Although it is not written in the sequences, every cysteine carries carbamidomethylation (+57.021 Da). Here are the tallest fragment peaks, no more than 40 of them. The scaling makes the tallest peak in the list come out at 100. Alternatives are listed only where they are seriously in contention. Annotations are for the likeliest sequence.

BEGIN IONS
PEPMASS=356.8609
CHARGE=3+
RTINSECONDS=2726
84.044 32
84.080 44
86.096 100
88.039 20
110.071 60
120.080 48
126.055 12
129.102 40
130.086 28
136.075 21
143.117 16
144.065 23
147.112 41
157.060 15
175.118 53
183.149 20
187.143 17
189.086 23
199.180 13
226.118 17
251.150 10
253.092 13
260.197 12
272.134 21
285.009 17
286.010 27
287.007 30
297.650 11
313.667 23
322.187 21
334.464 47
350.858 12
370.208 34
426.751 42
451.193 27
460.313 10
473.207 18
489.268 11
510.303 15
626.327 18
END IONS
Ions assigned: 147.112 [y1], 260.197 [y2], 489.268 [y4], 626.327 [y5], 313.667 [y5²⁺], 370.208 [y6²⁺], 426.751 [y7²⁺], 129.102 [y1-H2O], 130.086 [y1-NH3], 88.039 [a1], 189.086 [a2], 350.858 [parent-H2O³⁺], 84.080 [Imm-K-NH3], 86.096 [Imm-L/I], 110.071 [Imm-H]
Candidate: DTILHDNLK, probability 99%
Mods: none
Formula: C46H77N13O16
Species: Homo sapiens
Measured neutral mass: 1067.561 Da

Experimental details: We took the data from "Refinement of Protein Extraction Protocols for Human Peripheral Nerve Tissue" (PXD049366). The sample is from Homo sapiens. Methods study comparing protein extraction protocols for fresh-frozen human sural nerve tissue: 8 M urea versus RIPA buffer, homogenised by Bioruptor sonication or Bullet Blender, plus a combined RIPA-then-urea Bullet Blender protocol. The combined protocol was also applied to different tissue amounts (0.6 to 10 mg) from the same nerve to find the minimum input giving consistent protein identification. Recorded for this sample: material: sural nerve tissue, fresh frozen; extract: RIPA buffer then 8 M urea, Bullet Blender; dose: 4700 µg tissue. Protease: trypsin. Tandem mass spectra were obtained on Orbitrap Eclipse by means of HCD fragmentation.